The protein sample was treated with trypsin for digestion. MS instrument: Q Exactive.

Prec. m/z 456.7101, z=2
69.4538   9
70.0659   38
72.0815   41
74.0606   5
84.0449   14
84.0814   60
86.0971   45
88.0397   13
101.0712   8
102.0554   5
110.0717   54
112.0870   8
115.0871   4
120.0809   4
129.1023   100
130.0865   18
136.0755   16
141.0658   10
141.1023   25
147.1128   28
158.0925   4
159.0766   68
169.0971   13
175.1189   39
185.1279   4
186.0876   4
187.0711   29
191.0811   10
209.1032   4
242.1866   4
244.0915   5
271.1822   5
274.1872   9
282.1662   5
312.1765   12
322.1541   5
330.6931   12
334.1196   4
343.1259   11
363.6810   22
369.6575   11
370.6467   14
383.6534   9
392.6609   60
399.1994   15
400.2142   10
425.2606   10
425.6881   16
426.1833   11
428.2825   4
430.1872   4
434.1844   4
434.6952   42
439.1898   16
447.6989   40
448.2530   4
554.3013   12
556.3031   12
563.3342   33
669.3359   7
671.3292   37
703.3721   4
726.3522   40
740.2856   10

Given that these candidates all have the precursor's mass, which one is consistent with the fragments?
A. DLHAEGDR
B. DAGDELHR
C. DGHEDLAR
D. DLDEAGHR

Best fit: B
Matched b and y ions: 3 for A, 11 for B, 3 for C and 4 for D.

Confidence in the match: very strong
Peaks accounted for: E-H2O immonium 84.0449, L/I immonium 86.0971, a1 88.0397, E immonium 102.0554, H immonium 110.0717, R-NH3 immonium 112.0870, y1-NH3 158.0925, a2 159.0766, y1 175.1189, b2 187.0711, b3 244.0915, y2 312.1765, y6(2+) 363.6810, b7(2+) 369.6575, y7(2+) 399.1994, y3 425.2606, prec-H2O(2+) 447.6989, y4 554.3013, y5 669.3359, y6 726.3522